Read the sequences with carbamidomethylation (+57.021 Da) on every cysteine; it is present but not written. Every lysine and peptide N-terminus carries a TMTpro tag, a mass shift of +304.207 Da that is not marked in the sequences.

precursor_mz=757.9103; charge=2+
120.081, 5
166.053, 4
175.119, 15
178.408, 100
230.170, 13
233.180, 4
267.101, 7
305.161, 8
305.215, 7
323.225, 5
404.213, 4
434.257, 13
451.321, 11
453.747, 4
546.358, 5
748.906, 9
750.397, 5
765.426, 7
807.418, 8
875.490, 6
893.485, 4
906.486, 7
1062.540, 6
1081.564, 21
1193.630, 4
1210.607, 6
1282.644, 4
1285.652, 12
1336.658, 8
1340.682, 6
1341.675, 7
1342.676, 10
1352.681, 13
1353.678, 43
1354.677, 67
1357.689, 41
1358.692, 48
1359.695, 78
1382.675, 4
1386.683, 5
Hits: {"ESTQGVSSLFR": "99%"}
Monoisotopic mass: 1513.8061 Da | Precursor error: -0.0 ppm | Share of listed intensity explained: 19% | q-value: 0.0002 | Species: Homo sapiens | Precursor neutral mass: 1513.806 Da
Peak assignments:
| m/z | ion |
|---|---|
| 120.081 | imm. F |
| 175.119 | y1 |
| 305.161 | y2-17 |
| 305.215 | intact tag |
| 434.257 | b1 |
| 748.906 | prec-18^2 |
| 750.397 | b4 |
| 765.426 | y7 |
| 807.418 | b5 |
| 893.485 | y8 |
| 906.486 | b6 |
| 1062.540 | b8-18 |
| 1081.564 | y10 |
| 1193.630 | b9 |

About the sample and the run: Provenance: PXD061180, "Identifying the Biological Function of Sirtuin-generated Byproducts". The specimen is from Homo sapiens. Conditions of this sample: strain: HCT116; material: cell lysate; extract: soluble fraction after 48-58 °C heat gradient; multiplexed treatments: water control, O-acetyl-ADP-ribose, ADP-ribose, nicotinamide, NAD, AMP (1 mM each). The protease used was trypsin. Fragmentation by HCD; spectra measured on Orbitrap Fusion Lumos.